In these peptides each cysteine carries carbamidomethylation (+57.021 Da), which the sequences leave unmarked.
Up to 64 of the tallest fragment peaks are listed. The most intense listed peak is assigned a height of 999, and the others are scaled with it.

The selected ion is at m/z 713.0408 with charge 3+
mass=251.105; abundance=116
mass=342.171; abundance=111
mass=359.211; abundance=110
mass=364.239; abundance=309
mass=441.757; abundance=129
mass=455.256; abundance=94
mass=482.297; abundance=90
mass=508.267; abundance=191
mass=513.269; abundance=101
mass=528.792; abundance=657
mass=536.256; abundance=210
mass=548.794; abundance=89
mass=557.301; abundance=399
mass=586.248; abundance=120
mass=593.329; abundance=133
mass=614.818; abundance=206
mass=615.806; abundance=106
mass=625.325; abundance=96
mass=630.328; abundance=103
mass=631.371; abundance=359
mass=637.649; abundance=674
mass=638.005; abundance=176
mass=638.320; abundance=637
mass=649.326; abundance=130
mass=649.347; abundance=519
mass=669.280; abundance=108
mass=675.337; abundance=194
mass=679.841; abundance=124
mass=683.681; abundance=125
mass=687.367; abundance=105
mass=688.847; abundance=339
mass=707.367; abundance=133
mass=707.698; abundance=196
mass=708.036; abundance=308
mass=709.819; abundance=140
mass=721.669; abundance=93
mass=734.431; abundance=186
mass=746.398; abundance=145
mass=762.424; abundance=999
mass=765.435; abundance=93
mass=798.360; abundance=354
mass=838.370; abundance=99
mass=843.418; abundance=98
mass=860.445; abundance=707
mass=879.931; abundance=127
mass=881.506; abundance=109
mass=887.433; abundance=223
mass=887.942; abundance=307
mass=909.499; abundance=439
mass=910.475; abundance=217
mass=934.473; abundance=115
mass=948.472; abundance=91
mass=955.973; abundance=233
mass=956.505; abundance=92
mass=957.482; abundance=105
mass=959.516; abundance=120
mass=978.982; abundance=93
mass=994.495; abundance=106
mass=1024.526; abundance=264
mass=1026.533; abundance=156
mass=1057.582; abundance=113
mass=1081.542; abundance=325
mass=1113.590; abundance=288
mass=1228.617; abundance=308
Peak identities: 631.371 y5, 746.398 y6 +D, 860.445 y7 +N, 959.516 y8 +V, 528.792 y9 2+ +P, 1113.590 y10 +G, 557.301 y10 2+, 1228.617 y11 +D, 614.818 y11 2+, 887.433 y17 2+, 955.973 y18 2+ +H, 637.649 y18 3+, 364.239 b3 +IIH, 649.347 b7, 762.424 b8 +L, 909.499 b9 +F, 455.256 b9 2+, 1024.526 b10 +D, 1081.542 b11 +G, 843.418 y7-NH3, 548.794 y10-NH3 2+, 679.841 y12-NH3 2+, 630.328 b13-H2O 2+, 734.431 a8, 881.506 a9, 707.367 precursor-NH3 3+, 669.280 int. PVNDEN, 707.698 precursor-NH3 3+ isotope, 708.036 precursor-NH3 3+ 2nd isotope, 887.942 y17 2+ isotope
Possible identities:
#1 IIHGGNGLFDGPVNDENLKK, probability 99%
PTMs: none
Molecular formula: C94H149N27O30
Theoretical neutral mass: 2136.0964 Da
Mass error: +2.0 ppm
Share of listed intensity explained: 63%
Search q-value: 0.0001
Observed mass: 2136.101 Da
Stretches of unproven order: G4-G7, E16-K20

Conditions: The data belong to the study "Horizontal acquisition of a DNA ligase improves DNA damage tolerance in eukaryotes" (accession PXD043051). The sample was sourced from Adineta vaga. Recorded for this sample: material: whole animal soluble protein extract. Protease for the digest: trypsin. Which instrument? timsTOF Pro.